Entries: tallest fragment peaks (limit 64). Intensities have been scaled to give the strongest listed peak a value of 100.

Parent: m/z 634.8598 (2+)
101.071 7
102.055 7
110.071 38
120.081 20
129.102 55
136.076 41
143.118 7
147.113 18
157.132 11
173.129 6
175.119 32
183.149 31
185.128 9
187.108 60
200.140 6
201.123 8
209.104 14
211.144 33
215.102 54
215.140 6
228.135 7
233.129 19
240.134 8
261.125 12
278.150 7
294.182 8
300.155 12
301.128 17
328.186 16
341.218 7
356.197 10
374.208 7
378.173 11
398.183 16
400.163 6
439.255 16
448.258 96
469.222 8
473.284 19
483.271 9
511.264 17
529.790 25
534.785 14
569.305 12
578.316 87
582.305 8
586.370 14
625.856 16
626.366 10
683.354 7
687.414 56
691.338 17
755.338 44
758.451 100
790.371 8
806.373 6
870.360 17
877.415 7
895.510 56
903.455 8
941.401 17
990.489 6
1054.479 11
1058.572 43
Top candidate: LPYHATLGIQR
Certainty: very strong, 99%
Not ruled out: none in contention
Modified residues: none; Formula: C58H93N17O15; Intensity explained: 62%; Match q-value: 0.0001; Protein match: Ectonucleotide pyrophosphatase/phosphodiesterase family member 7 (ENPP7, Q6UWV6); Location: 107-117; Neutral mass: 1267.705 Da
Explained peaks: 175.119 y1 | 473.284 y4 | 586.370 y5 | 687.414 y6 | 758.451 y7 | 895.510 y8 | 448.258 y8²⁺ | 1058.572 y9 | 529.790 y9²⁺ | 578.316 y10²⁺ | 211.144 b2 | 374.208 b3 | 511.264 b4 | 582.305 b5 | 683.354 b6 | 439.255 y8-H2O²⁺ | 356.197 b3-H2O | 183.149 a2 | 483.271 a4 | 625.856 p-H2O²⁺ | 209.104 int(HA) | 215.140 int(TL) | 233.129 int(PY-CO) | 261.125 int(PY) | 301.128 int(YH) | 398.183 int(PYH) | 469.222 int(PYHA) | 101.071 imm(Q) | 110.071 imm(H) | 136.076 imm(Y)
Another precursor seems to contribute: DVLADPM[Oxidation]YNSK (2+), giving 147.113 y1 | 215.102 b2 | 328.186 b3 | 755.338 y6 | 870.360 y7 | 941.401 y8

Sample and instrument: Peptides were generated by digestion with trypsin.